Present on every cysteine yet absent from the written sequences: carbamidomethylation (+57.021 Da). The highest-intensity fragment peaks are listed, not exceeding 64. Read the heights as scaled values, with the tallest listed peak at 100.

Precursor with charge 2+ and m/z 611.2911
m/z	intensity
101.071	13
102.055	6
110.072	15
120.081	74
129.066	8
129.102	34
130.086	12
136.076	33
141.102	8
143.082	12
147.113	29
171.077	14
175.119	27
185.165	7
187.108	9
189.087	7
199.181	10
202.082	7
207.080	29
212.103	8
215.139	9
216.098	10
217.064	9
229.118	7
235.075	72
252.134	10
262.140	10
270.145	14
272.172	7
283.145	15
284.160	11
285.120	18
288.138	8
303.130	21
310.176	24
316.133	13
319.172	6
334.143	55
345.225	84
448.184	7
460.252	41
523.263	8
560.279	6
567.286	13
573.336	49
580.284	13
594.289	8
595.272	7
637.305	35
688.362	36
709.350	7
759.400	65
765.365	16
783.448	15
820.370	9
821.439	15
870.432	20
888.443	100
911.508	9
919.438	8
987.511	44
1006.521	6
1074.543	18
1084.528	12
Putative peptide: M(+15.99)SVEADIN(+0.98)GLR
Posterior probability: 99%
Monoisotopic mass: 1220.5707 Da
From protein: Keratin, type I cytoskeletal 14 (KRT14, P02533)
Protein positions: 212-222
Measured neutral mass: 1220.568 Da
Residues whose order the peaks leave open: G9-L10
Fragment annotation: 888.44 y8; 345.23 y3; 235.08 b2; 759.40 y7; 334.14 b3; 573.34 y5; 987.51 y9; 460.25 y4; 688.36 y6; 207.08 a2; 175.12 y1; 870.43 y8-H2O; 1074.54 y10; 270.15 b3-CH4SO; 171.08 b2-CH4SO; 316.13 b3-H2O; 187.11 internal-SV; 217.06 b2-H2O; 229.12 internal-VE; 102.06 E immonium

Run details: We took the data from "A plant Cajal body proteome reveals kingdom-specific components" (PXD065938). The origin of the sample is Nicotiana benthamiana. Recorded for this sample: material: leaf; extract: streptavidin-enriched biotinylated proteins; treatment: biotin labelling; method: Q Exactive HF, top7; pooled peak list. The proteins were cleaved with trypsin. Multiply charged fragments may be listed at their singly charged m/z, since the data were charge-deconvoluted.